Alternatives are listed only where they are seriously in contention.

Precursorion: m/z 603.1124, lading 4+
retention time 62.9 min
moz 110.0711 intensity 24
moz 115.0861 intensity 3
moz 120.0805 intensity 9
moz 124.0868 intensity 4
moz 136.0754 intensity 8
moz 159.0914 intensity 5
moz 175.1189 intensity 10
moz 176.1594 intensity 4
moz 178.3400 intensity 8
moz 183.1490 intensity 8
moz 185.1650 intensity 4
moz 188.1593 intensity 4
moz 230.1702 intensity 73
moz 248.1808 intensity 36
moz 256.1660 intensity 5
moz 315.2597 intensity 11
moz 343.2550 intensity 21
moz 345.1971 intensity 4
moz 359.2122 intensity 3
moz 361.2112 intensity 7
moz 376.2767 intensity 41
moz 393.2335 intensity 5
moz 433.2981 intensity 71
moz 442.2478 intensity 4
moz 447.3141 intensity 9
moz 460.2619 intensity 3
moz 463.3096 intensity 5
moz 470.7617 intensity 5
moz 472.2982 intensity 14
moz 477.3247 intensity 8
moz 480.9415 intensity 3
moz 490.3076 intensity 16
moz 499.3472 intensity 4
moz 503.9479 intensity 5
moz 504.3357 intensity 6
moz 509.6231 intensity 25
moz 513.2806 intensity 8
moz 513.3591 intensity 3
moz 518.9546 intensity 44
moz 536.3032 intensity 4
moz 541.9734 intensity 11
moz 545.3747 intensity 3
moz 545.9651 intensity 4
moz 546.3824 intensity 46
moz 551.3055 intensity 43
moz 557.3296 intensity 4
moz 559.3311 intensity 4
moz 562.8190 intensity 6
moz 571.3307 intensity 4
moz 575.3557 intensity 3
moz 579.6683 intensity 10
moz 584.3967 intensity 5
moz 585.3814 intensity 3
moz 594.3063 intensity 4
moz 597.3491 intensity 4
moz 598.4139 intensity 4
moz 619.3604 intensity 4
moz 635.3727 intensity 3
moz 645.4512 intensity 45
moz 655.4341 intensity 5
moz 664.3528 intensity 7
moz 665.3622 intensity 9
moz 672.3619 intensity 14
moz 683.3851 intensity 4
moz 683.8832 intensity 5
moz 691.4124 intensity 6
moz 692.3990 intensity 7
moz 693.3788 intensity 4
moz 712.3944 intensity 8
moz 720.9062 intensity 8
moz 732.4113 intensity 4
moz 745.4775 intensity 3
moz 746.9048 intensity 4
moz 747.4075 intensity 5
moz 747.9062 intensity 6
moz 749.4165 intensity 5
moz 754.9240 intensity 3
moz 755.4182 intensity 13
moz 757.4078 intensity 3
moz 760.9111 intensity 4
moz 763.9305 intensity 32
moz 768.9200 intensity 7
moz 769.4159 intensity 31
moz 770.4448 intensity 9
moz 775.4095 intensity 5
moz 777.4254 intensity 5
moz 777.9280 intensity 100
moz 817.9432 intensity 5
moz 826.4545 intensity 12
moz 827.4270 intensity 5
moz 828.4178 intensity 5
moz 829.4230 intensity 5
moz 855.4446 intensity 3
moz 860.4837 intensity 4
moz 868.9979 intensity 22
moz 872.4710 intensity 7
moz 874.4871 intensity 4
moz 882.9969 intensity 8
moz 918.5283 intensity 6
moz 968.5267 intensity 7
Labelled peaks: y1 +K(+229.16) 376.2767, y2 +G 433.2981, y3 +L 546.3824, y4 +V 645.4512, b1 +(+229.16)-D 345.1971, b5 872.4710, b7²⁺ +IR 571.3307, b9²⁺ +LE 692.3990, b10²⁺ +G 720.9062, b10³⁺ 480.9415, b11²⁺ +N 777.9280, b11³⁺ 518.9546, b12²⁺ +P 826.4545, b12³⁺ 551.3055, b13²⁺ +I 882.9969, b5-NH3 855.4446, b6-NH3 968.5267, b7-NH3²⁺ 562.8190, b8-NH3²⁺ 619.3604, b9-H2O²⁺ 683.3851, b9-NH3²⁺ 683.8832, b10-NH3²⁺ 712.3944, b11-H2O²⁺ 768.9200, b11-NH3²⁺ 769.4159, b12-NH3²⁺ 817.9432, b13-NH3²⁺ 874.4871, cleaved tag 230.1702
Interpretation: (+229.16)-DRIEEIRLEGNPIVLGK(+229.16), almost certain
Modifications: a TMT 6/10/11-plex tag on the N-terminus and a TMT 6/10/11-plex tag on K17 | Molecular formula: C101[13C]8H187N27[15N]2O31 | Calculated monoisotopic mass: 2408.4157 Da | Bonds covered: 11 of 16 | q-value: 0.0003 | Taxon: Homo sapiens | Precursor neutral mass: 2408.420 Da | Residues whose order the peaks leave open: R2-E5, I6-R7, L8-E9

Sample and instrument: Sampled organism(s): Homo sapiens. Recorded for this sample: material: lower extremity artery. Enzyme used for proteolysis: trypsin. Instrument and fragmentation method: TripleTOF 5600, HCD.